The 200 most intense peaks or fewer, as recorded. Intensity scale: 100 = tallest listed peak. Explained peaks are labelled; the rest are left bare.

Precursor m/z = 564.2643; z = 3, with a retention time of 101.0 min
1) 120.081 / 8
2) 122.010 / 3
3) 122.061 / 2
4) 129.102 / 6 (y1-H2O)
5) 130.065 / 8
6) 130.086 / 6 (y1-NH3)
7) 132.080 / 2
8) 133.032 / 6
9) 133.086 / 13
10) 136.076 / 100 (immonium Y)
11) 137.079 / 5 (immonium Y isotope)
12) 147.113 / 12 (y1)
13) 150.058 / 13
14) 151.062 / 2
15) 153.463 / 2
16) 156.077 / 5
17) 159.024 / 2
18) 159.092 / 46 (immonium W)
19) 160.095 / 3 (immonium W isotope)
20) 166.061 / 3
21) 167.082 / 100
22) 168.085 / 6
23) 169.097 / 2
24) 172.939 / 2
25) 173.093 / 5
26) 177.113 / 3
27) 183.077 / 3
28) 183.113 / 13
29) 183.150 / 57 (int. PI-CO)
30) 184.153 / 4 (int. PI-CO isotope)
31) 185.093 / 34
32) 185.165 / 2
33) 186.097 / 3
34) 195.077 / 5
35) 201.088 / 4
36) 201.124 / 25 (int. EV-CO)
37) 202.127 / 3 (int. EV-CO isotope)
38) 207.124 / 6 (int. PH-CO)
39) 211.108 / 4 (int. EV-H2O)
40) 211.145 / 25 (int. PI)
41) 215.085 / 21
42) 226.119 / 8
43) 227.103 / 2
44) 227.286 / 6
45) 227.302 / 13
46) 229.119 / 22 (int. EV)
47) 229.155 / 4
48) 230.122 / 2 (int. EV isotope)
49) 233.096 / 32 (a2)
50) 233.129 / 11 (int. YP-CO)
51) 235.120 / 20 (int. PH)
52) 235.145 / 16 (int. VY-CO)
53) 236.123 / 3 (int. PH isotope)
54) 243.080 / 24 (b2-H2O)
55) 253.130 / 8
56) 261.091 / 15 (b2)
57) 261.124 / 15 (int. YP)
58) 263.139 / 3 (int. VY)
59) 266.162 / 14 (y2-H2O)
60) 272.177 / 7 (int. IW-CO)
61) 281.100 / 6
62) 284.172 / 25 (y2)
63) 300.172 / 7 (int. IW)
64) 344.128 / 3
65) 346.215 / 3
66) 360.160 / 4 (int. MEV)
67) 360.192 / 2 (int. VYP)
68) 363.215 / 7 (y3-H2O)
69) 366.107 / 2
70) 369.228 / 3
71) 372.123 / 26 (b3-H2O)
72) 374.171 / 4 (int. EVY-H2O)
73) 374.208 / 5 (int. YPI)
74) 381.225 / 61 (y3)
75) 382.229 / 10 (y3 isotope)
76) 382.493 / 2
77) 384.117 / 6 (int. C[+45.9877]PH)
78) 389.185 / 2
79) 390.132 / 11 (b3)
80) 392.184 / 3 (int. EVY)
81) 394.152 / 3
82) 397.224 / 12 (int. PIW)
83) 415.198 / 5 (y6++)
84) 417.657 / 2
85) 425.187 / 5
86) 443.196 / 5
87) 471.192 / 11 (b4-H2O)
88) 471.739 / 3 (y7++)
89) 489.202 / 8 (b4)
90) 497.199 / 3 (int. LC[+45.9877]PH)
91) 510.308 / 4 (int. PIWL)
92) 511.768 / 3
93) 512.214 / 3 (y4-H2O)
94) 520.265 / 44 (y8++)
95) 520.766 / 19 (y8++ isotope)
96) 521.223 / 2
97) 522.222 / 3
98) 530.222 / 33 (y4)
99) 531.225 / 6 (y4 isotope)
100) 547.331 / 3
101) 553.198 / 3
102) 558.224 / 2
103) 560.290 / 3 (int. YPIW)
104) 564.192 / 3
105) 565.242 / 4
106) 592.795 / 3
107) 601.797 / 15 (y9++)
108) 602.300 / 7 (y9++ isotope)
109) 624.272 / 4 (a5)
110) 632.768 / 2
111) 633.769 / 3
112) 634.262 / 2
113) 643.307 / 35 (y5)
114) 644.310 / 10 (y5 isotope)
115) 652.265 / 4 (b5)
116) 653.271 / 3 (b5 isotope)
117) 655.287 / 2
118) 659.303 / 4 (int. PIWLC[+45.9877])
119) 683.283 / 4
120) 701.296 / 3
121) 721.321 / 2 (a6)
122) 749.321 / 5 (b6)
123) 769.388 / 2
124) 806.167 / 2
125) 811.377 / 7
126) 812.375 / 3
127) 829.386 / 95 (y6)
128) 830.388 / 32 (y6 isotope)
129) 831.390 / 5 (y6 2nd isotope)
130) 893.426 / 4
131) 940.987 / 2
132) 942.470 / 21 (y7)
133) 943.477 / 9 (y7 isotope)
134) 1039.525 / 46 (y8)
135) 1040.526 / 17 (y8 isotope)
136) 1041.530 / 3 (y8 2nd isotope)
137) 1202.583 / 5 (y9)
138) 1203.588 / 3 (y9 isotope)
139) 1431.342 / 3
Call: EMEVYPIWLC[+45.9877]PHK
Conf.: 99%
Modifications: methylthio (MMTS) blocking on C10
Calculated monoisotopic mass: 1689.7717 Da
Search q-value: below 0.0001
Stretches of unproven order: E1-M2

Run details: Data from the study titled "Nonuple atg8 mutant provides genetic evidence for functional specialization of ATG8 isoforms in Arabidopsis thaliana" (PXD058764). Source organism: Arabidopsis thaliana. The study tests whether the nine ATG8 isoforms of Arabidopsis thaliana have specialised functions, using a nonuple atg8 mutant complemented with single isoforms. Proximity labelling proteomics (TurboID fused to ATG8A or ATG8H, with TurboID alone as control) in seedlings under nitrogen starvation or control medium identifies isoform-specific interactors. Experimental condition: strain: Col-0; material: seedlings, 7-day-old; extract: streptavidin pull-down of biotinylated proteins, on-bead trypsin digest. The proteins underwent trypsin digestion. Fragmentation by HCD; spectra measured on Orbitrap Exploris 480.